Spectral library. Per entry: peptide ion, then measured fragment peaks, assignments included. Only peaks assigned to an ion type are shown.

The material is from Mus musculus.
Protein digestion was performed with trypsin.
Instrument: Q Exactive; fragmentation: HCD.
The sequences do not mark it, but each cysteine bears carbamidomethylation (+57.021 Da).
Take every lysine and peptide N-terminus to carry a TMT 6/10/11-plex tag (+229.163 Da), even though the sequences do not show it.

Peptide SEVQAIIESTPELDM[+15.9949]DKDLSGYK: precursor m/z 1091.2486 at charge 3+
[230.170, 1.000] (cleaved tag)
[744.409, 0.702] (b5)
[446.245, 0.574] (b2)
[857.494, 0.527] (b6)
[634.885, 0.509] (y7^2)
[673.371, 0.509] (b4)
[376.276, 0.471] (y1)
[545.314, 0.341] (b3)
[1070.248, 0.337] (precursor-64^3+i)
[733.916, 0.300] (y9-64^2)
[796.477, 0.287] (y5)
[961.020, 0.167] (y13-64^2)
[683.392, 0.156] (y4)
[317.202, 0.151] (b1)
[596.361, 0.141] (y3)
[517.319, 0.140] (a3)
[1069.917, 0.139] (precursor-64^3)
[970.577, 0.134] (b7)
[1099.620, 0.132] (b8)
[418.251, 0.128] (a2)
[473.293, 0.097] (int(DK))
[911.505, 0.093] (y6)
[716.413, 0.077] (a5)
[829.494, 0.071] (a6)
[645.377, 0.070] (a4)
[539.341, 0.069] (y2)
[692.396, 0.067] (y8^2)
[136.076, 0.061] (imm Y)
[227.103, 0.059] (int(PE))
[289.208, 0.057] (a1)
[765.915, 0.056] (y9^2)
[1269.688, 0.052] (b10-18)
[1186.650, 0.043] (b9)
[243.134, 0.043] (int(IE))
[455.215, 0.043] (int(PELD))
[993.020, 0.040] (y13^2)
[428.234, 0.038] (b2-18)
[313.188, 0.037] (int(QAI))
Confidence: 0.99

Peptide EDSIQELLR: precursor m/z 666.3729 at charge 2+
[175.119, 1.000] (y1)
[474.240, 0.664] (b2)
[931.457, 0.647] (b6)
[230.170, 0.569] (cleaved tag)
[858.504, 0.568] (y7)
[561.272, 0.505] (b3)
[674.355, 0.472] (b4)
[802.414, 0.342] (b5)
[401.287, 0.293] (y3)
[359.213, 0.287] (b1)
[158.093, 0.223] (y1-17)
[1044.542, 0.191] (b7)
[973.531, 0.184] (y8)
[331.218, 0.177] (a1)
[258.109, 0.167] (int(QE))
[271.177, 0.150] (y2-17)
[646.361, 0.124] (a4)
[112.087, 0.096] (imm R-17)
[288.203, 0.090] (y2)
[657.368, 0.084] (precursor-18^2)
[543.262, 0.083] (b3-18)
[102.056, 0.081] (imm E)
[101.071, 0.080] (imm Q)
[199.180, 0.074] (int(LL-28))
[371.193, 0.071] (int(IQE))
[903.460, 0.065] (a6)
[656.345, 0.065] (b4-18)
[774.419, 0.061] (a5)
[227.175, 0.061] (int(LL))
[533.277, 0.058] (a3)
[384.260, 0.057] (y3-17)
[157.109, 0.053] (y1-18)
[240.098, 0.048] (int(QE-18))
[658.392, 0.045] (y5)
[530.330, 0.043] (y4)
[458.225, 0.042] (int(SIQE))
[771.472, 0.041] (y6)
[1016.548, 0.041] (a7)
Confidence: 0.99